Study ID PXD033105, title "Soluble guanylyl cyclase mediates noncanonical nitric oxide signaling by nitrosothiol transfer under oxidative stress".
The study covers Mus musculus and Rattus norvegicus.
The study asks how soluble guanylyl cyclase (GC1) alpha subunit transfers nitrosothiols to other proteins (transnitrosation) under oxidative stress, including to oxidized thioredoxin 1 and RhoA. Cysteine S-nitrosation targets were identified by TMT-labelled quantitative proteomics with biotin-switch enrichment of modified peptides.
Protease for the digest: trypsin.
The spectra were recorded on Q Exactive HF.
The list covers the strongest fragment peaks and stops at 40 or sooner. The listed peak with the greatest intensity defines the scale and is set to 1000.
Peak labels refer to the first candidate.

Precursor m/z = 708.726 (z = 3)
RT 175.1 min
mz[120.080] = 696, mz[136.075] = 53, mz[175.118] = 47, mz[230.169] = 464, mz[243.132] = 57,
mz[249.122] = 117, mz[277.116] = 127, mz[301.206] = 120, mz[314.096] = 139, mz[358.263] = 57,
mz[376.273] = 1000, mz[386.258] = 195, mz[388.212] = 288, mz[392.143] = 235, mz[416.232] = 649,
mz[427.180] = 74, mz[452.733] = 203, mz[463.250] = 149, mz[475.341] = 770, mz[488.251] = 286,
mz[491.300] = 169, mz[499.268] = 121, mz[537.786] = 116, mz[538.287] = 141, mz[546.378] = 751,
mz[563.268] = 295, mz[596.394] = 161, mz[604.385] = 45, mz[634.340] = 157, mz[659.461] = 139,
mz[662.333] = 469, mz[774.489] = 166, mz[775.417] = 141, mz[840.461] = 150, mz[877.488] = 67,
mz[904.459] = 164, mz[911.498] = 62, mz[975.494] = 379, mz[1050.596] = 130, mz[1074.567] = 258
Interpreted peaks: y1+ +K[+229.1629] (376.27), y2+ +V (475.34), y3+ +A (546.38), y4+ +L (659.46), y5+ +D (774.49), y7+ +FE (1050.60), b1+ +[+229.1629]-A (301.21), b2+ +D (416.23), b3+ +M[+15.9949] (563.27), b4+ +V (662.33), b5+ +I (775.42), b6+ +E (904.46), b7+ +A (975.49), b8+ +V (1074.57), y1-H2O+ (358.26), b3-CH4SO+ (499.27), b6-CH4SO+ (840.46), b7-CH4SO+ (911.50), a4+ (634.34), internal-IE (243.13), internal-FE-CO (249.12), internal-FE (277.12), internal-FED (392.14), immonium F (120.08), tag ion (230.17)
Rank 1: [+229.1629]-ADM[+15.9949]VIEAVFEDLAVK[+229.1629] [confident]
Explained intensity: 78% | Taxon: Rattus norvegicus | Order not shown by the fragments: F9-E10